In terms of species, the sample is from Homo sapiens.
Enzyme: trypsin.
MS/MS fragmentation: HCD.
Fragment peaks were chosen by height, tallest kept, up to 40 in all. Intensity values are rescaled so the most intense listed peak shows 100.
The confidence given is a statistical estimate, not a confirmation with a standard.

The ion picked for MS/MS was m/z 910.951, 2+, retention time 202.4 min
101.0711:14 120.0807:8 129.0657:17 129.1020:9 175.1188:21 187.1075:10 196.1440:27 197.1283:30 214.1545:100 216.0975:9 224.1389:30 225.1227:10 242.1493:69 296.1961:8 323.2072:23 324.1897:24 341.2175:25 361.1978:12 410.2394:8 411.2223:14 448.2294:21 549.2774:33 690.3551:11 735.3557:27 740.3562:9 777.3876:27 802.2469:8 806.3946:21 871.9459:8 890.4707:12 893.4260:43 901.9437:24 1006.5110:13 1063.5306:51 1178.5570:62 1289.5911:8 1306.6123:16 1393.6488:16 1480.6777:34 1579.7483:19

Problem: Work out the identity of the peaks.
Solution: {"175.1188": "y(1) +R", "361.1978": "y(2) +W", "448.2294": "y(3) +S", "549.2774": "y(4) +T", "735.3557": "y(5) +W", "806.3946": "y(6) +A", "893.4260": "y(7) +S", "1006.5110": "y(8) +L", "1063.5306": "y(9) +G", "1178.5570": "y(10) +N(deam)", "1306.6123": "y(11) +Q", "1393.6488": "y(12) +S", "1480.6777": "y(13) +S", "1579.7483": "y(14) +V", "242.1493": "b(2) +QI", "341.2175": "b(3) +V", "1289.5911": "y(11)-NH3", "224.1389": "b(2)-H2O", "225.1227": "b(2)-NH3", "323.2072": "b(3)-H2O", "324.1897": "b(3)-NH3", "410.2394": "b(4)-H2O", "411.2223": "b(4)-NH3", "740.3562": "b(7)-H2O", "101.0711": "a(1)", "214.1545": "a(2)", "901.9437": "precursor-H2O++", "187.1075": "int VS", "216.0975": "int SQ"}

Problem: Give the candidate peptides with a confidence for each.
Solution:
- QIVSSQN(deam)GLSAWTSWR: confident

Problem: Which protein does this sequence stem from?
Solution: Sperm acrosome-associated protein 5 (SPACA5, Q96QH8), residues 117 to 132.

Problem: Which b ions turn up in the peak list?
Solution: b2 and b3.

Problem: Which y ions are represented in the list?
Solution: y1, y2, y3, y4, y5, y6, y7, y8, y9, y10, y11, y12, y13 and y14.

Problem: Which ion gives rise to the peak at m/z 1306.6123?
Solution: m/z 1306.6123 represents y(11), namely the last 11 residues (QNGLSAWTSWR), charge 1+.